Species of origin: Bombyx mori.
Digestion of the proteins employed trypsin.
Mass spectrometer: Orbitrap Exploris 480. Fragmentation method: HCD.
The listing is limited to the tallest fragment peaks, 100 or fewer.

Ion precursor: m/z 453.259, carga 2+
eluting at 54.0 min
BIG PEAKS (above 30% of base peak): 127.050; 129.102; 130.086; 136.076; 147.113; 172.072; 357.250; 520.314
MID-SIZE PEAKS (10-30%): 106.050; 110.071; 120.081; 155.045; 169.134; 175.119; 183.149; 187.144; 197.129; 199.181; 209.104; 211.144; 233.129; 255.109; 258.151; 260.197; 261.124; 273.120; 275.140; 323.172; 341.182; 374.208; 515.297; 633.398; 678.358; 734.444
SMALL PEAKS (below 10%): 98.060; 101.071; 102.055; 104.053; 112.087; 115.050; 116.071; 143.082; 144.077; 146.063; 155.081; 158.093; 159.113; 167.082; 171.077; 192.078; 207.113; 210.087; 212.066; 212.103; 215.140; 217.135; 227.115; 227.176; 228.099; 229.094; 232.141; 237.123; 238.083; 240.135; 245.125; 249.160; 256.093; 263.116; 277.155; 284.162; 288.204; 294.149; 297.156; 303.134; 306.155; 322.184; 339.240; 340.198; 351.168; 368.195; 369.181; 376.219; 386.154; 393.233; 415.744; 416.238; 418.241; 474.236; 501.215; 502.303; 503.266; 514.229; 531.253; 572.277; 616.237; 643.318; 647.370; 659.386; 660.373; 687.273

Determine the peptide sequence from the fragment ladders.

The precursor is at m/z 453.259, its charge is 2+, and its neutral mass is 904.503 Da.

From the C-terminus, the y series, with water plus one proton (19.018) as its origin:
y1 147.113: +128.095 = K
y2 260.197: +113.084 = L/I
y3 357.250: +97.053 = P
y4 520.314: +163.064 = Y
y5 633.398: +113.084 = L/I
y6 734.444: +101.046 = T
Delta (MH+ - last y): 171.07 = possibly G + N (order not shown)

b ladder as read from the N-terminus, with a proton (1.007) as the base:
b2 172.072: +171.065 = possibly G + N (order not shown)
b3 273.120: +101.048 = T

From these steps alone: [171.065]TLYPLK. I and L are not distinguished.

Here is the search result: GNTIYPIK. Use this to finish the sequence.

The gap of 171.065 is GN, calculated 171.064.
Whole peptide: calculated 904.502 Da, measured 904.503.

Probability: 99%
Assigned peaks:
ion	m/z
y3	357.250
y4	520.314
y1	147.113
Y immonium	136.076
b2	172.072
y1-NH3	130.086
y1-H2O	129.102
internal-PI-CO	183.149
b2-NH3	155.045
b3-H2O	255.109
internal-TI-CO	187.144
internal-YP	261.124
internal-PI	211.144
y2	260.197
y6	734.444
y5	633.398
b3	273.120
internal-IYP	374.208
internal-YP-CO	233.129
internal-TI-H2O	197.129
internal-TI	215.140
y4-H2O	502.303
b5-H2O	531.253
internal-IY-CO	249.160
y7-NH3(2+)	416.238
a2	144.077
y7-H2O(2+)	415.744
internal-IY	277.155
b3-NH3	256.093
b4-H2O	368.195
y3-H2O	339.240
a3	245.125
b4-NH3	369.181